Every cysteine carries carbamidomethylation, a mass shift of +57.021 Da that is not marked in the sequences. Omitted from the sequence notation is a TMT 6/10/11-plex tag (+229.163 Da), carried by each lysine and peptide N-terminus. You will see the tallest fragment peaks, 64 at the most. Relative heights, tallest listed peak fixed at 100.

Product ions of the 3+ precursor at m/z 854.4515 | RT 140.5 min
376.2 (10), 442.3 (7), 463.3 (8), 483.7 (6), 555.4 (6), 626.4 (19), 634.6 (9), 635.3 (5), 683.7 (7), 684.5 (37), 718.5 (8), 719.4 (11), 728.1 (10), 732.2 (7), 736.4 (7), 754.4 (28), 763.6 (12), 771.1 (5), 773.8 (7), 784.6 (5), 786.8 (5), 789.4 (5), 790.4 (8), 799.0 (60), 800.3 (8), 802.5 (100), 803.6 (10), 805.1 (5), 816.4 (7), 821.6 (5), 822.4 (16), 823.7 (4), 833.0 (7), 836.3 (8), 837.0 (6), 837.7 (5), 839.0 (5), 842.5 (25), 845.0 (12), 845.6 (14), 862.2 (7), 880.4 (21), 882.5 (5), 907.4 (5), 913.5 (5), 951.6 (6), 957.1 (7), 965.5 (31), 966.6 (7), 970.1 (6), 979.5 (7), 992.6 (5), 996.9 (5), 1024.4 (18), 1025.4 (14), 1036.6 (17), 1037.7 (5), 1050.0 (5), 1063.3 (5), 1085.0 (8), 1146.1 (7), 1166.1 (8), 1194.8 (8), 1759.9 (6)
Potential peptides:
- M[+15.9949]VDAQSFPFVSAAYPELSK [99%]
Molecular formula: C112[13C]8H183N23[15N]2O34S | Mass error: +1.5 ppm | Protein match: beta-N-acetylhexosaminidase (PAPYR_883, A0ABQ8UT37) | Taxon: Paratrimastix pyriformis | Neutral mass: 2560.333 Da | Peptide ends: one end was not made by the enzyme
Interpreted peaks: 376.2 y1, 463.3 y2, 634.6 b9^2, 684.5 b10^2, 728.1 b11^2, 754.4 b12-H2O^2, 763.6 b12^2, 784.6 y5-H2O, 790.4 b5, 799.0 b13^2, 802.5 y5, 803.6 y5+i, 880.4 b14^2, 965.5 y6, 966.6 y6+i, 1024.4 b7, 1025.4 b7+i, 1036.6 y7, 1037.7 y7+i, 1050.0 b17^2, 1194.8 y9, 1759.9 b14

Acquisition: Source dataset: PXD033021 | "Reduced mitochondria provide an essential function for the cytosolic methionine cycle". Source species: Paratrimastix pyriformis. Experimental condition: material: cells; tmt channels: differential centrifugation subcellular fractions (LOPIT). Cleavage enzyme: trypsin. MS instrument: Orbitrap Fusion | fragmentation: CID. Fragment masses are of low resolution, good to about 0.5 m/z.